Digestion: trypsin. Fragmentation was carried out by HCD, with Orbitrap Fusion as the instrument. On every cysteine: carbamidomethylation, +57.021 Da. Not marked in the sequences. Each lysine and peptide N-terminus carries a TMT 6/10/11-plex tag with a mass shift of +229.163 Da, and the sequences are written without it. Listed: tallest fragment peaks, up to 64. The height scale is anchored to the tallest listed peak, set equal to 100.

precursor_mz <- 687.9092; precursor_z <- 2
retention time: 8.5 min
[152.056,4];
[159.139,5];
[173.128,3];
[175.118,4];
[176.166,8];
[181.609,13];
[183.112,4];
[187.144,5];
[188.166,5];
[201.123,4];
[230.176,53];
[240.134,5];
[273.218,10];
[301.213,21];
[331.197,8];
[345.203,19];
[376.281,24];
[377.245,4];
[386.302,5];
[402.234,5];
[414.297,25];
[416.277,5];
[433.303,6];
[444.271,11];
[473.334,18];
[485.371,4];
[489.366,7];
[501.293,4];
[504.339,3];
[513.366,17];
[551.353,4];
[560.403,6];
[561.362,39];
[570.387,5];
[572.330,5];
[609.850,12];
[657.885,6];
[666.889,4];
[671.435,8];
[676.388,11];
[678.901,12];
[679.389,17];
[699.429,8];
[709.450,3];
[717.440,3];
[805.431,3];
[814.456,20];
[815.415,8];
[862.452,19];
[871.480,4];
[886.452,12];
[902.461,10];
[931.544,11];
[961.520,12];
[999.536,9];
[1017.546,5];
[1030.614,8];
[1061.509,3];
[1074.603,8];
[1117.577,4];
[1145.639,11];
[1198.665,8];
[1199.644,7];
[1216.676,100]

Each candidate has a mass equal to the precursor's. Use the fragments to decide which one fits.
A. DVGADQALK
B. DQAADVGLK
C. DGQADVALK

A, i.e. DVGADQALK. Compare the matched b and y ions: 12 for A, 6 for B and 8 for C.

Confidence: near certain, 99%
Fragment ions: 345.203 [b1]; 376.281 [y1]; 416.277 [a2]; 444.271 [b2]; 489.366 [y2]; 501.293 [b3]; 560.403 [y3]; 572.330 [b4]; 671.435 [y4-17]; 678.901 [precursor-18(2+)]; 679.389 [precursor-17(2+)]; 815.415 [b6]; 886.452 [b7]; 931.544 [y7]; 999.536 [b8]; 1030.614 [y8]